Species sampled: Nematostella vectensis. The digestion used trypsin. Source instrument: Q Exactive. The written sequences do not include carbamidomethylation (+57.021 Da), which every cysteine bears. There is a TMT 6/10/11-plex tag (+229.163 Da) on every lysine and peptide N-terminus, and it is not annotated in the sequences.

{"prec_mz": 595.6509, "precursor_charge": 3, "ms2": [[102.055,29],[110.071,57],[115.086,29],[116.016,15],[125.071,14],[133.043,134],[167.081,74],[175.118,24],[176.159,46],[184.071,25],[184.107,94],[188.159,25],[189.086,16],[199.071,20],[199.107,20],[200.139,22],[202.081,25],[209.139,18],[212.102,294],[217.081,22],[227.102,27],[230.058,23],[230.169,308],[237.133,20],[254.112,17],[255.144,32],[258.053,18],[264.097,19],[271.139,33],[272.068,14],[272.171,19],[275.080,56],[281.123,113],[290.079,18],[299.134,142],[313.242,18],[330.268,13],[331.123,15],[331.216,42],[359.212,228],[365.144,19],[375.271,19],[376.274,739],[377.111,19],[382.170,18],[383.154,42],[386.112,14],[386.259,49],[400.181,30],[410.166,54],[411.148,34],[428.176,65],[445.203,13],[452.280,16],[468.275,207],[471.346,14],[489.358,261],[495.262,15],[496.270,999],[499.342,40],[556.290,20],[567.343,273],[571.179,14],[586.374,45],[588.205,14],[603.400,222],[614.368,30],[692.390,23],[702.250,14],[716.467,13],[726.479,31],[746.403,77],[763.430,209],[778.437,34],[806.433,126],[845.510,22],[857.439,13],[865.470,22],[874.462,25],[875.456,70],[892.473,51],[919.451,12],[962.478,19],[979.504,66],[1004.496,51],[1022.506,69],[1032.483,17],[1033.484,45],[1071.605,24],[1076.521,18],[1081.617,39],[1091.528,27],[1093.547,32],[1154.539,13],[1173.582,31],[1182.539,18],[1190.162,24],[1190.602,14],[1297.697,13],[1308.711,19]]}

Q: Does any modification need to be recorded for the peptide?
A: The answer is no.

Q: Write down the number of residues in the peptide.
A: The peptide is 11 residues long.

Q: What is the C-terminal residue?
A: K = lysine.

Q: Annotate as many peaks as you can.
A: 376.274 (y1); 489.358 (y2); 603.400 (y3); 763.430 (y4); 892.473 (y5); 979.504 (y6); 1093.547 (y7); 1190.602 (y8); 359.212 (b1); 496.270 (b2); 692.390 (b4); 806.433 (b5); 1022.506 (b7); 1182.539 (b8); 471.346 (y2-H2O); 586.374 (y3-NH3); 746.403 (y4-NH3); 874.462 (y5-H2O); 962.478 (y6-NH3); 1076.521 (y7-NH3); 1173.582 (y8-NH3); 875.456 (b6-H2O); 1004.496 (b7-H2O); 331.216 (a1); 468.275 (a2); 567.343 (a3); 778.437 (a5); 1154.539 (a8); 184.071 (int NS-H2O); 184.107 (int PN-CO); 189.086 (int SE-CO); 199.071 (int SE-H2O); 202.081 (int NS); 209.139 (int HV-CO); 212.102 (int PN); 217.081 (int SE); 237.133 (int HV); 272.068 (int EC-H2O); 275.080 (int CN); 281.123 (int PNS-H2O); 290.079 (int EC); 299.134 (int PNS); 331.123 (int NSE); 377.111 (int SEC); 428.176 (int PNSE); 588.205 (int PNSEC); 702.250 (int PNSECN); 102.055 (imm. E); 110.071 (imm. H); 133.043 (imm. C(cam)); 230.169 (intact tag)

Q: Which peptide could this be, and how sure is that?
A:
* EHVPNSECNIK - 99%

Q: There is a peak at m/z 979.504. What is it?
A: m/z 979.504 represents y6, namely the last 6 residues (SECNIK), charge 1+.

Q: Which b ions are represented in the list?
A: b1, b2, b4, b5, b7 and b8.

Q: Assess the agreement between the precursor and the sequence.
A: The calculated m/z comes out at 595.6504, for an error of +0.9 ppm.

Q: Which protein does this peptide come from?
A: Crk-like protein (NEMVEDRAFT_v1g233027, A7SCW1), residues 94 to 104.